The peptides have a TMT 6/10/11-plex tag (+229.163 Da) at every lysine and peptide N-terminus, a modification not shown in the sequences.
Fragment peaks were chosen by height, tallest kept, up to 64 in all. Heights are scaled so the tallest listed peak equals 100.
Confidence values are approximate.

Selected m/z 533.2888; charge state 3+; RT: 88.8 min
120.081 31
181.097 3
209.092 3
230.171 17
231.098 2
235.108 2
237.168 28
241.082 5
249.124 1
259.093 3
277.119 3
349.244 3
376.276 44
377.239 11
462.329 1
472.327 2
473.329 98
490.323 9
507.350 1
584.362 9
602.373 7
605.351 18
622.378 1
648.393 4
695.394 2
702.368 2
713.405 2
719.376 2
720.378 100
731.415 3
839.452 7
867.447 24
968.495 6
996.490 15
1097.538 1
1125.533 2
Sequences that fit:
1. FLDDFEEPK (0.99)
Mods: only the fixed ones; Chemical formula: C69[13C]8H114N12[15N]2O22; Error: +0.3 ppm; Bond coverage: 8 of 8; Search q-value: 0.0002; From protein: Cytochrome c oxidase assembly factor 3, mitochondrial (Ccdc56, P0DKM0); Measured neutral mass: 1596.845 Da; Residues the ladder does not order: none
Ions assigned: immonium F (120.081), whole tag (230.171), EE-CO internal (231.098), y_2(2+) (237.168), EE-H2O internal (241.082), FE-CO internal (249.124), EE internal (259.093), FE internal (277.119), a_1 (349.244), y_1 (376.276), b_1 (377.239), a_2 (462.329), y_2 (473.329), b_2 (490.323), y_3-H2O (584.362), y_3 (602.373), b_3 (605.351), b_4-H2O (702.368), y_4-H2O (713.405), b_4 (720.378), y_4 (731.415), a_5 (839.452), b_5 (867.447), a_6 (968.495), b_6 (996.490), a_7 (1097.538), b_7 (1125.533)

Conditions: Organism of origin: Drosophila melanogaster. Experimental condition: run type: fraction series; strain: w1118; material: thorax (skeletal muscle), male; mixed conditions: age 1 week and 8 weeks; fraction: 12. The peptides result from digestion with trypsin. Acquired on Orbitrap Fusion with HCD.